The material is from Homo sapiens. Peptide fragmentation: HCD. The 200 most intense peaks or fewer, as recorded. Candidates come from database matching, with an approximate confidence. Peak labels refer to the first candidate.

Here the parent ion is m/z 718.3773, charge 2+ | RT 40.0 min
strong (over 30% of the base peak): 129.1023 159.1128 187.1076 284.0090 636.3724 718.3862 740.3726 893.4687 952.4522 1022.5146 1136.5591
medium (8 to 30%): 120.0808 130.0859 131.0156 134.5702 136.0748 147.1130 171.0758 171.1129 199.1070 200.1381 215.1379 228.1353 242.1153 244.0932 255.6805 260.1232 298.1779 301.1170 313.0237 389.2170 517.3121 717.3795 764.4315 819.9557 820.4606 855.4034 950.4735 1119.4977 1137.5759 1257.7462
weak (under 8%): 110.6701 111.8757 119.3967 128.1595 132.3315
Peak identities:
* 120.0808 = F immonium
* 129.1023 = y1-H2O
* 130.0859 = y1-NH3
* 147.1130 = y1
* 159.1128 = a2
* 187.1076 = b2
* 200.1381 = internal LN-CO
* 228.1353 = internal LN
* 244.0932 = internal NE
* 389.2170 = internal QFL
* 517.3121 = y4-H2O
* 636.3724 = y5
* 764.4315 = y6
* 893.4687 = y7
* 1022.5146 = y8
* 1136.5591 = y9
Top candidate: SVLNEEQTQFLK (99%)
Calculated monoisotopic mass: 1434.7355 Da
Precursor error: +3.2 ppm
Backbone bonds with an ion: 7 of 11
From protein: Very long-chain specific acyl-CoA dehydrogenase, mitochondrial (ACADVL, P49748)
Protein positions: 92-103
Order not shown by the fragments: S1-V2, T8-L11